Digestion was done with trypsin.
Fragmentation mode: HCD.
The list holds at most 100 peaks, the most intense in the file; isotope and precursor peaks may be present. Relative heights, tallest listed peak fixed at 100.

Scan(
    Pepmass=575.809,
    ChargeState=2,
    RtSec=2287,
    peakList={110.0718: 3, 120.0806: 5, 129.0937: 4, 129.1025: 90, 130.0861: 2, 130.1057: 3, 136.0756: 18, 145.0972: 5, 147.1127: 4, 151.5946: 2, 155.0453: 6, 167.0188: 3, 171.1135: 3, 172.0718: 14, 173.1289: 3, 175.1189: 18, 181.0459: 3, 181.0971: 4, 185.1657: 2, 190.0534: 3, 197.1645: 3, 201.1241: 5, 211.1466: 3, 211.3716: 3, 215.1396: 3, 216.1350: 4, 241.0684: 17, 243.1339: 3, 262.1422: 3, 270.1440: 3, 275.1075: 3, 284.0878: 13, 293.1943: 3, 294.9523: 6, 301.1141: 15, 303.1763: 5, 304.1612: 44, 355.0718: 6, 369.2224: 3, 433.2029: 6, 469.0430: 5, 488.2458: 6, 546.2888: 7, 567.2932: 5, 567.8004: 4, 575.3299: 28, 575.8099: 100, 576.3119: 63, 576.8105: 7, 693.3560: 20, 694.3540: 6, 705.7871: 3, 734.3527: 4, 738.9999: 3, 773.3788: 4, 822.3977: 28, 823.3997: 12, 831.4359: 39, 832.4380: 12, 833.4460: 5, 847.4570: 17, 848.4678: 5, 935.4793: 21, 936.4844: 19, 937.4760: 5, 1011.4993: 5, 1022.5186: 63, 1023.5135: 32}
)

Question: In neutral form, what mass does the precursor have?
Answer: In daltons, 1149.603, from (m/z − 1.00728) × 2.

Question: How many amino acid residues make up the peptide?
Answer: A total of 9 residues.

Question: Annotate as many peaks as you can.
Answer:
  120.0806 immonium F
  173.1289 int SI-CO
  175.1189 y1
  201.1241 int SI
  215.1396 int IE-CO
  216.1350 b2
  243.1339 int IE
  304.1612 y2
  433.2029 y3
  546.2888 y4
  567.2932 parent-NH3 2+
  567.8004 parent-NH3 2+ M+1
  575.8099 parent 2+
  576.3119 parent 2+ M+1
  576.8105 parent 2+ M+2
  693.3560 y5
  694.3540 y5 M+1
  822.3977 y6
  823.3997 y6 M+1
  847.4570 b7
  848.4678 b7 M+1
  935.4793 y7
  936.4844 y7 M+1
  1022.5186 y8
  1023.5135 y8 M+1

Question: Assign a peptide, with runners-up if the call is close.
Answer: {"KSIEFLEQ[Deamidated]R": "99%"}